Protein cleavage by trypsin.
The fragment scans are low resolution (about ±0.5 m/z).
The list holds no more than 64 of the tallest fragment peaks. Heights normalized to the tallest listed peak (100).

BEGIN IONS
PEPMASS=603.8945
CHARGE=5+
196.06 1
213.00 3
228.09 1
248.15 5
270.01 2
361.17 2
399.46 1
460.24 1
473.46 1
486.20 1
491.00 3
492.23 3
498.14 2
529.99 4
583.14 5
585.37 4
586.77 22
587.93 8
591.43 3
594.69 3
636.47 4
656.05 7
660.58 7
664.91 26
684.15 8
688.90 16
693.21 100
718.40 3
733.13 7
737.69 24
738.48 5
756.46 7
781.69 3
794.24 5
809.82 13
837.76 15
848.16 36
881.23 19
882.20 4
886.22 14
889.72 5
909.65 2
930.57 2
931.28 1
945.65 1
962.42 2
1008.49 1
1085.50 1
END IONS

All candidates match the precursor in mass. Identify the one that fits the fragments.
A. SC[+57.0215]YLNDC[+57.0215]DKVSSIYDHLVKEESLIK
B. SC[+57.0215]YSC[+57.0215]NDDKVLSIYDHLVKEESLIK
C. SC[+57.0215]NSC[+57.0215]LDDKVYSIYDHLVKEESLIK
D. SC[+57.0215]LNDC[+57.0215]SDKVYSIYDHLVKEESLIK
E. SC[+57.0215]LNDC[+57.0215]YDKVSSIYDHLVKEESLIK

E
Count of matched b and y ions: 18 for A, 16 for B, 16 for C, 20 for D and 22 for E.

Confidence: firm, 99%
Interpreted peaks: b2 at 248.15 | y11++ at 656.05 | y6 at 718.40 | b6-NH3 at 733.13 | y12++ at 737.69 | y13++ at 794.24 | b20+++ or y20+++ at 809.82 | y14++ at 837.76 | y21+++ at 848.16 | y15++ at 881.23 | y22+++ at 886.22